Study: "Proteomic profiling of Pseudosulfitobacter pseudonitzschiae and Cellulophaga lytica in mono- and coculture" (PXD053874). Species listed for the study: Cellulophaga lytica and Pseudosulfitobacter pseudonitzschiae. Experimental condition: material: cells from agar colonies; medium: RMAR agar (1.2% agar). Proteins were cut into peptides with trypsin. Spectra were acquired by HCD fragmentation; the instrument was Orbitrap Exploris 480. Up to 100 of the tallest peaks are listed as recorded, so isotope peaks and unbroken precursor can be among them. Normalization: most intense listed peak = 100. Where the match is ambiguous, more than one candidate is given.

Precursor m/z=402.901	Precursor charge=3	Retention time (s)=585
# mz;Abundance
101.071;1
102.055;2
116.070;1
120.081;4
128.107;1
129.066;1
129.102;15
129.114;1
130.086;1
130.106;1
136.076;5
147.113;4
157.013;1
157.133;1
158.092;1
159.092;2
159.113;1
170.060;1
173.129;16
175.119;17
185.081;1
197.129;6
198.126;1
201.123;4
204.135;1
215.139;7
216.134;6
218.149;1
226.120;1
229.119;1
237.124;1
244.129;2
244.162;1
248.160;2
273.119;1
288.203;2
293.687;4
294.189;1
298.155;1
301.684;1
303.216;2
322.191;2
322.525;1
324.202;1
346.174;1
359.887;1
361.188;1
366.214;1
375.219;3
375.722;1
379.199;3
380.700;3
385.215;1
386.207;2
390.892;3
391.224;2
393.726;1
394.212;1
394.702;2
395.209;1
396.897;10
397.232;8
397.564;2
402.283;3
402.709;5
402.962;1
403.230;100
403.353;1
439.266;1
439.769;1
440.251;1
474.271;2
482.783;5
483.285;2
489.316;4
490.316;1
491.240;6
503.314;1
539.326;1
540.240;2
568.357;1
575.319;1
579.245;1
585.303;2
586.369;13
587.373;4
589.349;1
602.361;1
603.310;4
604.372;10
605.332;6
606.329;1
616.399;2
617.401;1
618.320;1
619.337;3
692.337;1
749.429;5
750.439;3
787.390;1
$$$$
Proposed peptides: {"EISKYPSVKR": "99%"}
PTMs: none; Matched intensity: 33%; Cleavages seen: 8 of 9; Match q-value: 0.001; Organism: Cellulophaga lytica; Order not shown by the fragments: S7-V8
Peak identities: a1 102.055, immonium R 129.114, immonium Y 136.076, y1-NH3 158.092, y1 175.119, a2 215.139, y5²⁺ 293.687, y5²⁺ 13C 294.189, y2 303.216, y8³⁺ 322.191, y8³⁺ 13C 322.525, y9³⁺ 359.887, internal-SKY-H2O 361.188, y6-H2O²⁺ 366.214, y6²⁺ 375.219, y6²⁺ 13C 375.722, internal-SKY 379.199, precursor-H2O³⁺ 396.897, precursor-H2O³⁺ 13C 397.232, precursor-H2O³⁺ 13C2 397.564, y7²⁺ 439.266, y7²⁺ 13C 439.769, b4-H2O 440.251, y8-NH3²⁺ 474.271, y8²⁺ 482.783, y8²⁺ 13C 483.285, y4 489.316, y4 13C 490.316, y9²⁺ 539.326, y5-H2O 568.357, y5 586.369, y5 13C 587.373, b5-H2O 603.310, y6 749.429, y6 13C 750.439, b7-H2O 787.390